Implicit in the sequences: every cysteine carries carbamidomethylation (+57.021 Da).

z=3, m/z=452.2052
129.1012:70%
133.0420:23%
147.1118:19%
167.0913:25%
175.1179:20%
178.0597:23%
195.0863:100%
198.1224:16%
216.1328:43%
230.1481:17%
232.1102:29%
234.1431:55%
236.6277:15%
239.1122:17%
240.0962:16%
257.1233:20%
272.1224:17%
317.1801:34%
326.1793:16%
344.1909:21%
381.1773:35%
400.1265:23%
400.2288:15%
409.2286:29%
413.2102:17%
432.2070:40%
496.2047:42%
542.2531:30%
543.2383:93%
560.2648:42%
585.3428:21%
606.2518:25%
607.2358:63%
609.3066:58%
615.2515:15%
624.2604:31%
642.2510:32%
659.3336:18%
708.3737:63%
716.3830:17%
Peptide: SKQQCVQDSM[+15.9949]K - 99%
Mods: oxidation on M10; Molecular formula: C52H91N17O21S2; Mass error: -5.8 ppm; Intensity explained: 45%; Bond coverage: 7 of 10; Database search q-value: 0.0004; Protein's organism: Mus musculus; Stretches of unproven order: S1-K2, C5-V6, S9-M10
Peak identities: {"147.1118": "y1", "381.1773": "y3", "496.2047": "y4", "624.2604": "y5", "216.1328": "b2", "344.1909": "b3", "236.6277": "b4 2+", "129.1012": "y1-H2O", "230.1481": "y2-CH4SO", "317.1801": "y3-CH4SO", "432.2070": "y4-CH4SO", "560.2648": "y5-CH4SO", "606.2518": "y5-H2O", "607.2358": "y5-NH3", "659.3336": "y6-CH4SO", "198.1224": "b2-H2O", "326.1793": "b3-H2O", "615.2515": "b5-NH3", "133.0420": "imm C(cam)"}

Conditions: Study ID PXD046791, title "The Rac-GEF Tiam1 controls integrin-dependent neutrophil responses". The sample was prepared from Mus musculus. Experimental condition: material: neutrophils; treatment: fMLP; bait GST-Rac1-G15A; extract: GST-Rac1-G15A pull-down, high-pH reversed-phase fractions. Digest: trypsin. Fragmentation by HCD; spectra measured on Orbitrap Fusion Lumos.